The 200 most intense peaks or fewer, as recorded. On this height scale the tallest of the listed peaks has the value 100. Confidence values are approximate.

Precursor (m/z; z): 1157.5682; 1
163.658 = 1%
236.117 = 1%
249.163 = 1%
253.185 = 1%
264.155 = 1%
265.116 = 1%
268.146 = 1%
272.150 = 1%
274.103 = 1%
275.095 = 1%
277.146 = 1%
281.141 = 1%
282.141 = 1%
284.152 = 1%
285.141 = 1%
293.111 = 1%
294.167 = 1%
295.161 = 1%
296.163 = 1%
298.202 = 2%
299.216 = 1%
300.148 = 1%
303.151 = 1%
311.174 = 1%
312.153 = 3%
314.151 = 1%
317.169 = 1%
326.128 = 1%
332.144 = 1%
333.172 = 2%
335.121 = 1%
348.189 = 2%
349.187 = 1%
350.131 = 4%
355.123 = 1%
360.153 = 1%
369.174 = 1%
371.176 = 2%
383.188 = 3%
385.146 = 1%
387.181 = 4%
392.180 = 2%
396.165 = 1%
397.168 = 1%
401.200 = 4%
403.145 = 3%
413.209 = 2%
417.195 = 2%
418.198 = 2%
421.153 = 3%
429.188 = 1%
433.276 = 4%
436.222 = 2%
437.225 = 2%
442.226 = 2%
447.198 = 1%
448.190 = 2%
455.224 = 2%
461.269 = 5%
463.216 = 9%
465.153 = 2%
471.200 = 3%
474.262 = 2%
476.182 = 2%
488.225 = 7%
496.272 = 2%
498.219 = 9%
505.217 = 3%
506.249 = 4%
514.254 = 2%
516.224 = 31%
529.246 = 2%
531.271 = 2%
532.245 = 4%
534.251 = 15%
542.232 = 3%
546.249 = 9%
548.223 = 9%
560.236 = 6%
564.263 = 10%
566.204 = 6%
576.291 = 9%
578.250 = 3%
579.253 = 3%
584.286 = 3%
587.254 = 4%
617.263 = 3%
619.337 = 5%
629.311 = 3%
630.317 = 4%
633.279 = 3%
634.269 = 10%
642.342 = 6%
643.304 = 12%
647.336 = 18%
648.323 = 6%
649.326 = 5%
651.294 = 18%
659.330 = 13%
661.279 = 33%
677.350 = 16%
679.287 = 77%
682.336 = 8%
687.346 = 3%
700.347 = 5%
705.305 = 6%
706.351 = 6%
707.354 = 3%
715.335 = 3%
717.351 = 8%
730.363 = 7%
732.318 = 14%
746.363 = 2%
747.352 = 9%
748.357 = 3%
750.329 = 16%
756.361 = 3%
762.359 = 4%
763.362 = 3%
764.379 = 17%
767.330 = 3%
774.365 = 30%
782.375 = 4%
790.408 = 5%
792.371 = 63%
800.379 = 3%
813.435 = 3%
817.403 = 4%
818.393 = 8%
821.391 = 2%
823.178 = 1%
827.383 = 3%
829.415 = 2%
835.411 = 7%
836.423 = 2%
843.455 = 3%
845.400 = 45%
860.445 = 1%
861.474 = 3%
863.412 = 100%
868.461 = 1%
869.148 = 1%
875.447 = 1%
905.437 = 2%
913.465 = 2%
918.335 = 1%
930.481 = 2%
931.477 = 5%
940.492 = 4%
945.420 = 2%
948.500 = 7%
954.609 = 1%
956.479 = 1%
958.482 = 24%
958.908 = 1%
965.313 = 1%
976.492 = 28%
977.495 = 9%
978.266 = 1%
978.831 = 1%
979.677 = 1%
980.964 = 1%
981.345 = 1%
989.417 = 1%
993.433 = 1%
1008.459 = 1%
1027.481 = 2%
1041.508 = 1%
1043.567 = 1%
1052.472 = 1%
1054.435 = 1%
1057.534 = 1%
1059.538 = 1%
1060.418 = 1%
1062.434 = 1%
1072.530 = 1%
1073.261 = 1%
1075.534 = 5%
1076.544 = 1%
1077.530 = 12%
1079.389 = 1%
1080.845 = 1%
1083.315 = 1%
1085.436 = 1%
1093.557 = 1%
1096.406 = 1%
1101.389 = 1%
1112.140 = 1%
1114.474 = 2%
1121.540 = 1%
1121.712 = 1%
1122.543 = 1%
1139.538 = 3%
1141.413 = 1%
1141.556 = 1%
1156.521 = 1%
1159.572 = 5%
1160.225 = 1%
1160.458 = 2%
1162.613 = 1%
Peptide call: DTIGEYIALY (firm, 99%)
PTMs: none
Calculated mass: 1156.5652 Da
Mass error: -3.7 ppm
Matched intensity: 53%
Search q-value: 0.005
Residues the ladder does not order: D1-G4
Fragment assignments:
* 295.161 = y2 +LY
* 642.342 = y5 +YIA
* 387.181 = b4
* 516.224 = b5 +E
* 679.287 = b6 +Y
* 792.371 = b7 +I
* 863.412 = b8 +A
* 976.492 = b9 +L
* 348.189 = y3-H2O
* 461.269 = y4-H2O
* 498.219 = b5-H2O
* 661.279 = b6-H2O
* 774.365 = b7-H2O
* 845.400 = b8-H2O
* 958.482 = b9-H2O
* 488.225 = a5
* 651.294 = a6
* 764.379 = a7
* 835.411 = a8
* 948.500 = a9
* 1139.538 = precursor-H2O
* 265.116 = int. EY-CO
* 275.095 = int. EY-H2O
* 282.141 = int. IGE-H2O
* 293.111 = int. EY
* 300.148 = int. IGE
* 350.131 = int. GEY
* 401.200 = int. TIGE
* 463.216 = int. IGEY
* 836.423 = a8+i
* 977.495 = b9+i

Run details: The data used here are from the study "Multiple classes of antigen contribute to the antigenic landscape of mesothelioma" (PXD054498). The sample was obtained from Homo sapiens. Recorded for this sample: material: pleural effusion cells; clinical group: epithelioid malignant pleural mesothelioma; extract: HLA class I peptides (W6/32 immunoprecipitation). The peptides were analyzed without enzymatic digestion. Data were collected on Bruker Daltonics timsTOF series.